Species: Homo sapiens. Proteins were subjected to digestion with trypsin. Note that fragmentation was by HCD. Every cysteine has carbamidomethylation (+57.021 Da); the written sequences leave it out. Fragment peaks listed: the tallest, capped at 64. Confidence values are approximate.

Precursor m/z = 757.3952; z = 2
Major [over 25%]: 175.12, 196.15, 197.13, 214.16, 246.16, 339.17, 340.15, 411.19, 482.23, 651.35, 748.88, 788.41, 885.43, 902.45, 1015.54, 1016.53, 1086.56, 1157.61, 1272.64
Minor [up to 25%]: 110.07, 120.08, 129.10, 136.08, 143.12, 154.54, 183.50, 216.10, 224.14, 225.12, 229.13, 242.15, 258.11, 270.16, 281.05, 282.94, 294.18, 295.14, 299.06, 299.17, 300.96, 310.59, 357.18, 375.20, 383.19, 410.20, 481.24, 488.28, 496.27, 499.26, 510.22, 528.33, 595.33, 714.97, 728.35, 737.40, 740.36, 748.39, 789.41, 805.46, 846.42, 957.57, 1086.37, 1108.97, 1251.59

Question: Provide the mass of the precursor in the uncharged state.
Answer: The value is 1512.776 Da, the product of (m/z − 1.00728) and 2.

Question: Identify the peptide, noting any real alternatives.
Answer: QLDAAINHYIEAR (firm, 99%)

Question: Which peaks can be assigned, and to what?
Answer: Imm-H = 110.07, Imm-Y = 136.08, y1 = 175.12, a2 = 214.16, b2-H2O = 224.14, b2-NH3 = 225.12, y2-NH3 = 229.13, b2 = 242.15, y2 = 246.16, int(DAA) = 258.11, int(AIN) = 299.17, b3-H2O = 339.17, b3-NH3 = 340.15, b3 = 357.18, y3 = 375.20, b4-H2O = 410.20, b4-NH3 = 411.19, b5-H2O = 481.24, b5-NH3 = 482.23, y4 = 488.28, b5 = 499.26, y5 = 651.35, precursor-H2O^2+ = 748.39, precursor-NH3^2+ = 748.88, y6 = 788.41, b8-NH3 = 846.42, y7-NH3 = 885.43, y7 = 902.45, y8 = 1015.54, y9 = 1086.56, y10 = 1157.61, b11-NH3 = 1251.59, y11 = 1272.64

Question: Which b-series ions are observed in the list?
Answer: b2, b3 and b5.

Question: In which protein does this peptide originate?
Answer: Intraflagellar transport protein 172 homolog (IFT172, Q9UG01), residues 869 to 881.

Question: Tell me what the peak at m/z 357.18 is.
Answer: The ion at m/z 357.18 is b3, corresponding to the first 3 residues (QLD), charge 1+.